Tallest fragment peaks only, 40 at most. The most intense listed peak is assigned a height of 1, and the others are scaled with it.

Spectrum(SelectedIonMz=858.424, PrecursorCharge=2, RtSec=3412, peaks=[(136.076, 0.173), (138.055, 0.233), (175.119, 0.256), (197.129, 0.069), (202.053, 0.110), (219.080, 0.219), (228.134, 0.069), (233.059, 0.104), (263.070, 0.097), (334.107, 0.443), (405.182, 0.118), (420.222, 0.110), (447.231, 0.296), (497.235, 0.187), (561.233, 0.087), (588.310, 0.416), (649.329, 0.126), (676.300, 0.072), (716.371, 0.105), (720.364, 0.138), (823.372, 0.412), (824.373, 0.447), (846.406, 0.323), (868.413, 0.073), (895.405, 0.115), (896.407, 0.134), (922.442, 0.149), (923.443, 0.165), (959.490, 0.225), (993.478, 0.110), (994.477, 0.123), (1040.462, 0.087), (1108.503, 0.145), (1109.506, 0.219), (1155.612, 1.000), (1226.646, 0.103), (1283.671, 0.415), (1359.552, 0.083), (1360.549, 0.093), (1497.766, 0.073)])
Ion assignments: 1155.612 = y12; 334.107 = b3; 1283.671 = y14; 846.406 = y9; 447.231 = y5; 175.119 = y1; 959.490 = y10; 219.080 = b2; 497.235 = b6-64; 1226.646 = y13; 263.070 = int. M(+15.99)D; 561.233 = b6; 1497.766 = y16; 676.300 = y7; 197.129 = int. PV; 228.134 = int. LN
Likeliest peptide: AM(+15.99)DVGAPVIGLNDSGGAR
Match probability: 99%
Alternative assignments: none in contention
Matched intensity: 50%
Cleavages seen: 10 of 17
Protein: Propionyl-CoA carboxylase beta chain, mitochondrial (PTSG_01235, F2U173)
Protein positions: 153-170
Measured neutral mass: 1714.833 Da

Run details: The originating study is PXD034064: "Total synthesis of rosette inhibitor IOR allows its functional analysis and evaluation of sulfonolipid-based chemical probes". For digestion, trypsin was used.